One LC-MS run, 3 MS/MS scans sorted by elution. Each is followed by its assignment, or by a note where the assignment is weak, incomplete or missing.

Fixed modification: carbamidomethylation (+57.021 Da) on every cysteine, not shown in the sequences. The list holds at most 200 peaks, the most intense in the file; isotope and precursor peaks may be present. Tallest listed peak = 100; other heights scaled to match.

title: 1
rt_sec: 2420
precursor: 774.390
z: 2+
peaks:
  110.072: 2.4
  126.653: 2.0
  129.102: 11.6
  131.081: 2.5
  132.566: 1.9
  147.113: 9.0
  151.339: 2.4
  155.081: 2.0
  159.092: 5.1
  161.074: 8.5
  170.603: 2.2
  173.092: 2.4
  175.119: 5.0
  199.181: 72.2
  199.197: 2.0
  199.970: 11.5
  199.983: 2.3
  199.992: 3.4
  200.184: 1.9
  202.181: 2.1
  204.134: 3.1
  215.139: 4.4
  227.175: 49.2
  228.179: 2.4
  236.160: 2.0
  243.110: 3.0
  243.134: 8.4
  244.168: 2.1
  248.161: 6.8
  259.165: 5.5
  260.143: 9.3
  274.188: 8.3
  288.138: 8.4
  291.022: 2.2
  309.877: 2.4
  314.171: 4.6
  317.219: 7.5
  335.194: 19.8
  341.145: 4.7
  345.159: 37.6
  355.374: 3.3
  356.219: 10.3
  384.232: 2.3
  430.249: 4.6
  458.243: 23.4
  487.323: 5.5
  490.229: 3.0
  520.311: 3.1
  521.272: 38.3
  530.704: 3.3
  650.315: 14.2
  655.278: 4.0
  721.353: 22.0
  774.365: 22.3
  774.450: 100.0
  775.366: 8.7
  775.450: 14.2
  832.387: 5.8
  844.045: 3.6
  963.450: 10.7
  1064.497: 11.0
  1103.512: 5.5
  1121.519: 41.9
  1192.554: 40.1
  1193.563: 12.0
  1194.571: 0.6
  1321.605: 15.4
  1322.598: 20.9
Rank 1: ILEAGTNQAEWSTK
Chance of being right: 99%
Chemical formula: C67H106N18O24; Monoisotopic mass: 1546.7627 Da; Backbone bonds with an ion: 11 of 13; Protein match: BMP family ABC transporter substrate-binding protein (tpn, A0A0B7GZX0)
Annotated peaks: 199.181 (a2+); 227.175 (b2+); 1121.519 (y10+); 1192.554 (y11+); 521.272 (y4+); 721.353 (y6+); 1322.598 (y12+ 13C); 335.194 (y3+); 1321.605 (y12+); 650.315 (y5+); 1193.563 (y11+ 13C); 129.102 (y1-H2O+); 1064.497 (y9+); 963.450 (y8+); 356.219 (b3+); 147.113 (y1+); 243.134 (internal-LE); 248.161 (y2+); 832.387 (y7-NH3+); 1103.512 (y10-H2O+); 159.092 (W immonium); 314.171 (internal-LEA); 215.139 (internal-LE-CO); 243.110 (internal-NQ); 228.179 (b2+ 13C); 1194.571 (y11+ 13C2)

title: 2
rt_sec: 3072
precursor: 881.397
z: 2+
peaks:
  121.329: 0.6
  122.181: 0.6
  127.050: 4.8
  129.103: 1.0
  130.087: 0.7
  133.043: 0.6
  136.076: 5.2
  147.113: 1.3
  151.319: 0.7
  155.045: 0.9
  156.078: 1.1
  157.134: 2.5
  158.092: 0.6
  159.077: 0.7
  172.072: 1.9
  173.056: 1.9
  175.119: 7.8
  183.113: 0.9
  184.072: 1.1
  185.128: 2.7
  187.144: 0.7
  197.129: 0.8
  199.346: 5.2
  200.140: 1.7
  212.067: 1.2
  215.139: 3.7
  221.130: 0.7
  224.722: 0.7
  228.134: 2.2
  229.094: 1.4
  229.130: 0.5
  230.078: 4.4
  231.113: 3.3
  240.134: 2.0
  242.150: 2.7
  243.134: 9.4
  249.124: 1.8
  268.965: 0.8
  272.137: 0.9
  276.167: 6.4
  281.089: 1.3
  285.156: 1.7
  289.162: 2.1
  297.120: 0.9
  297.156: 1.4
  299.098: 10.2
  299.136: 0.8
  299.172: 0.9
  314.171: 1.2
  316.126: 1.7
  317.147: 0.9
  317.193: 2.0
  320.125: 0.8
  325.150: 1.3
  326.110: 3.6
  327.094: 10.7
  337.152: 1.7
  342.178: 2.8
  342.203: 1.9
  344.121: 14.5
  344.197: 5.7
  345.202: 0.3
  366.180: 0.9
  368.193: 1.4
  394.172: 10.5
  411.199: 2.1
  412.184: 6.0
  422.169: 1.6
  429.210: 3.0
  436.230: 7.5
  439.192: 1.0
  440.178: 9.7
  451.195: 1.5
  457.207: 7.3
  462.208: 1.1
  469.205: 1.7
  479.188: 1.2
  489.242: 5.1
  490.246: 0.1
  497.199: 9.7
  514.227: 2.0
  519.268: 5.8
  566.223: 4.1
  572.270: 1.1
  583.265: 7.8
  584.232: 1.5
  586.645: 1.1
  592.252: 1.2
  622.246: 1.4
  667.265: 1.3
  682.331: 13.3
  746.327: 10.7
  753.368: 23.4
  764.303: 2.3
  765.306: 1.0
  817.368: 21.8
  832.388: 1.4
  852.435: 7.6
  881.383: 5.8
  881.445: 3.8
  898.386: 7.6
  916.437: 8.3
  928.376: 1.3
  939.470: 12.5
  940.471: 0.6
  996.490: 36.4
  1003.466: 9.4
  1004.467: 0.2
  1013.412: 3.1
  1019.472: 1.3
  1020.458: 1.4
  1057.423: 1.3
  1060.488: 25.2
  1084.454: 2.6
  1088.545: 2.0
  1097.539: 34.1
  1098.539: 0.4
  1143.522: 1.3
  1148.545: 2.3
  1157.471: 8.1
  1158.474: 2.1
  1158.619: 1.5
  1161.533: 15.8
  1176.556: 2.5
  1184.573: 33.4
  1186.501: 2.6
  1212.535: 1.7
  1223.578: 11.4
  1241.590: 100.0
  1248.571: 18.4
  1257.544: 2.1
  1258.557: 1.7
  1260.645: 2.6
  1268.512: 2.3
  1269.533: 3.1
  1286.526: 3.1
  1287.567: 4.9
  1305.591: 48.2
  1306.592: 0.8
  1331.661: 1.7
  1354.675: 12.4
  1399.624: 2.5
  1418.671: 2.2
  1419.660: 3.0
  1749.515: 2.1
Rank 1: N[Deamidated]GGNLGSTGSVAYM[Oxidation]FNR
Chance of being right: 60%
Next best: NGGN[Deamidated]LGSTGSVAYM[Oxidation]FNR [25%]
The doubt is over which residue is modified.
Protein match: Probable transcriptional regulatory protein FUT82_16160 (yebC, A0A0B7GXH5)
Annotated peaks, taking the likeliest candidate: 1241.590 (y12-CH4SO+); 1305.591 (y12+); 996.490 (y9-CH4SO+); 1097.539 (y10-CH4SO+); 1184.573 (y11-CH4SO+); 1060.488 (y9+); 753.368 (y6-CH4SO+); 817.368 (y6+); 1248.571 (y11+); 1161.533 (y10+); 344.121 (b4+); 682.331 (y5-CH4SO+); 939.470 (y8-CH4SO+); 1354.675 (y13-CH4SO+); 327.094 (b4-NH3+); 746.327 (y5+); 497.199 (b6-NH3+); 440.178 (b5-NH3+); 1003.466 (y8+); 916.437 (y7+); 583.265 (y4+); 175.119 (y1+); 852.435 (y7-CH4SO+); 436.230 (y3+); 457.207 (b5+); 519.268 (y4-CH4SO+); 136.076 (Y immonium); 1287.567 (y12-H2O+); 230.078 (b3+); 326.110 (b4-H2O+); 429.210 (a5+); 342.178 (internal-GGNL); 1418.671 (y13+); 289.162 (y2+); 514.227 (b6+); 173.056 (b2+); 316.126 (a4+); 285.156 (internal-GNL); 584.232 (b7-NH3+); 229.094 (internal-GGN); 1143.522 (y10-H2O+); 212.067 (b3-H2O+); 572.270 (y10-H2O++); 439.192 (b5-H2O+); 155.045 (b2-H2O+); 272.137 (y2-NH3+); 1306.592 (y12+ 13C); 158.092 (y1-NH3+); 940.471 (y8-CH4SO+ 13C); 1098.539 (y10-CH4SO+ 13C); 1004.467 (y8+ 13C)

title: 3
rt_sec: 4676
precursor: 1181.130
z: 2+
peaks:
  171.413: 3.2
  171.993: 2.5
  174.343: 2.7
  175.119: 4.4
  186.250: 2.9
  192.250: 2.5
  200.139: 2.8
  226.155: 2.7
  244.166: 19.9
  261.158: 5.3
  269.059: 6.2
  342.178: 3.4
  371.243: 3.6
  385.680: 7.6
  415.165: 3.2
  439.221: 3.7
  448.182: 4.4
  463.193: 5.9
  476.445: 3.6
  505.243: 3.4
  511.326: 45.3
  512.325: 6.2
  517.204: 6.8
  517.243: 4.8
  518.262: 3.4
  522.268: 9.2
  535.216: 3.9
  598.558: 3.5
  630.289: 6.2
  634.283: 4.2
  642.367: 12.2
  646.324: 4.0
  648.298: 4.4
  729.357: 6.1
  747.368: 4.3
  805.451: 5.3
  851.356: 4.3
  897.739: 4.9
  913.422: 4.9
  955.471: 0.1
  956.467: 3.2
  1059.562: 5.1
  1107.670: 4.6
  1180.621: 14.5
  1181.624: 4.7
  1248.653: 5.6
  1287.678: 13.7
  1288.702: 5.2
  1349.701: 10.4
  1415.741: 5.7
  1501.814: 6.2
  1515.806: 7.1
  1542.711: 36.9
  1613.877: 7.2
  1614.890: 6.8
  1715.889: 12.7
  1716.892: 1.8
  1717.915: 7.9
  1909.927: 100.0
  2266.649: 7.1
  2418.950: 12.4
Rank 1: VSN[Deamidated]GAGFIVVQTSNIMVMPGLPK selected as M+1
Chance of being right: 90%
Chemical formula: C105H174N26O31S2; Monoisotopic mass: 2359.2280 Da; Backbone bonds with an ion: 7 of 22; Protein match: Formate--tetrahydrofolate ligase (fhs, A0A0B7GWW1)
Annotated peaks: 511.326 (y5+); 244.166 (y2+); 1180.621 (precursor++); 1287.678 (y12+); 642.367 (y6+); 1613.877 (y15+); 1614.890 (y15+ 13C); 512.325 (y5+ 13C); 729.357 (b8-H2O+); 1415.741 (y13+); 747.368 (b8+); 634.283 (b7+); 226.155 (y2-H2O+)

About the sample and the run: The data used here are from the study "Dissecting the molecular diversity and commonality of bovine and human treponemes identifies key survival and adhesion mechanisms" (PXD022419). The sample: organism: Treponema phagedenis; material: cell pellet. The protease here was trypsin. The mass spectrometer was Q Exactive.